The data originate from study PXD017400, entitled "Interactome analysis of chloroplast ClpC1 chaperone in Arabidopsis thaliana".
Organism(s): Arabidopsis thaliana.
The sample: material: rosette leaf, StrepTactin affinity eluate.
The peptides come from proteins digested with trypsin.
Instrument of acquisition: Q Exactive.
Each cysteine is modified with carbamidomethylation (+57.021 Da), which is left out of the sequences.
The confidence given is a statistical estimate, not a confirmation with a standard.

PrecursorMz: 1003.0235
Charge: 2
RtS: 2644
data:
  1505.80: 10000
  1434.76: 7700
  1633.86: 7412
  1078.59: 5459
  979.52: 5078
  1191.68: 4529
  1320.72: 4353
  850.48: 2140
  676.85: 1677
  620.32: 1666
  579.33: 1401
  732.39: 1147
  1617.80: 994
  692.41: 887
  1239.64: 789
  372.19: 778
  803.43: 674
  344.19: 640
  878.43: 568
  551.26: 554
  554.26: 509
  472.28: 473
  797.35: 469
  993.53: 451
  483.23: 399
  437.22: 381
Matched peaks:
b5-NH3	483.23
b6-NH3	554.26
y5	579.33
y6	692.41
b8-NH3	797.35
y8	850.48
y9	979.52
y10	1078.59
y11	1191.68
y12	1320.72
y13	1434.76
y14	1505.80
y15	1633.86
Proposed peptide: NTGVQANELVESALGYIAR
Confidence: 99%
Formula: C86H141N25O30; Calculated mass: 2004.0276 Da; Precursor mass error: +2.4 ppm; Bonds covered: 10 of 18; Order not shown by the fragments: N1-V4, S12-A13, G15-R19